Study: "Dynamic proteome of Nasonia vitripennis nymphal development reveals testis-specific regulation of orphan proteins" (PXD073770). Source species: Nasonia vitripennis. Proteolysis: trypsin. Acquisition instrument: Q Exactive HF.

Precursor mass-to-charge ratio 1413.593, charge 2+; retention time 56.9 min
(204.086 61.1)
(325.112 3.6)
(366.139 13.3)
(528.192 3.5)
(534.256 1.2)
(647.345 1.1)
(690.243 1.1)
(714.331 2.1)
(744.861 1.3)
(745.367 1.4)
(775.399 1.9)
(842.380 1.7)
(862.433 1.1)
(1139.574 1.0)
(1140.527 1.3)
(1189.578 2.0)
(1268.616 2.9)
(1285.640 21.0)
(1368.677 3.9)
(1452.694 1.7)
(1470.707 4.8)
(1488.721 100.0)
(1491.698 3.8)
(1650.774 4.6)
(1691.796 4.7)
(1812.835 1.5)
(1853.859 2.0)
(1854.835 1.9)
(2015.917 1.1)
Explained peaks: 204.086: ox HexNAc | 366.139: ox HexHexNAc | 528.192: ox Hex2HexNAc | 534.256: b5 | 647.345: b6 | 744.861: Y1++ | 745.367: Y1++ isotope | 775.399: b7 | 862.433: b8 | 1285.640: Y0 | 1488.721: Y1 | 1691.796: Y2 | 1853.859: Y3 | 2015.917: Y4
Candidate: ALDSFLQSYN(+1540.53)K [strong]
Modifications: an N-glycan of composition HexNAc2Hex7 on N10
Formula: C116H184N16O64
Monoisotopic mass: 2825.1635 Da
Matched intensity: 85%
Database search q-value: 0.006
From protein: Sodium/potassium-transporting ATPase subunit beta-2 (100120521, A0A7M7G561)
Observed mass: 2825.171 Da
Stretches of unproven order: A1-F5, Y9-K11